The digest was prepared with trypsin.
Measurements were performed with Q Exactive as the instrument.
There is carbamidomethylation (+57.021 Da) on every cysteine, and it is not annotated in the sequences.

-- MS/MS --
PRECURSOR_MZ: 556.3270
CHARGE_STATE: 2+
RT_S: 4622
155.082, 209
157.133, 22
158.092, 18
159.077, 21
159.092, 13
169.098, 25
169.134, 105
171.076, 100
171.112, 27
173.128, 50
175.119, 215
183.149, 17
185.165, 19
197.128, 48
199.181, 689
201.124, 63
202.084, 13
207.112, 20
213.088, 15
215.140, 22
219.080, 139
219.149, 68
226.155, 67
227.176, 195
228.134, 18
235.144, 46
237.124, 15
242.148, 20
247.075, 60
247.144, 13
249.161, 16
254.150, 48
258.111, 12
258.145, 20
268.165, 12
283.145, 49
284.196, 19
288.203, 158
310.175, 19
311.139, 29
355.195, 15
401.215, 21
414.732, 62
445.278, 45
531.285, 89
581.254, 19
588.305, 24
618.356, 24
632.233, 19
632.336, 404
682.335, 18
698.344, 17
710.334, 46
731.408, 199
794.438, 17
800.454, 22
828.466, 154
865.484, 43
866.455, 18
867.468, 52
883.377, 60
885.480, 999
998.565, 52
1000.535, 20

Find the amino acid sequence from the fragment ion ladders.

The neutral mass of the precursor (m/z 556.3270, 2+) is 1110.639 Da.

y ions in order from the C-terminus, measured from water plus a proton (19.018):
y1 175.119: +156.101 = R
y2 288.203: +113.084 = L/I
y4 531.285: +243.082 = a gap, perhaps D + Q, or E + N, or G + W
y5 632.336: +101.051 = T
y6 731.408: +99.072 = V
y7 828.466: +97.058 = P
y8 885.480: +57.014 = G
y9 998.565: +113.085 = L/I
Whole peptide (MH+) minus the last y ion: 113.08 = L/I

The b-ion series, read from the N-terminus, with a start of 1.007 (one proton):
b2 227.176: +226.169 = tentatively L/I + L/I
b3 284.196: +57.020 = G

Combined: LLGPVT[243.082 Da]LR. These steps give only the mass of each gap. I and L are not distinguished.

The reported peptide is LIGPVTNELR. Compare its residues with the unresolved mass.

243.082: NE, 243.086 by calculation
Calculated mass 1110.640 Da; observed 1110.639 Da.

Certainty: 0.99
Peaks accounted for: 885.480 (y(8)), 199.181 (a(2)), 632.336 (y(5)), 175.119 (y(1)), 155.082 (internal-GP), 731.408 (y(6)), 227.176 (b(2)), 288.203 (y(2)), 828.466 (y(7)), 169.134 (internal-PV-CO), 531.285 (y(4)), 201.124 (internal-VT), 414.732 (y(7)(2+)), 867.468 (y(8)-H2O), 998.565 (y(9)), 173.128 (internal-VT-CO), 254.150 (internal-GPV), 197.128 (internal-PV), 171.112 (internal-IG), 284.196 (b(3)), 158.092 (y(1)-NH3), 355.195 (internal-GPVT), 268.165 (internal-IGP)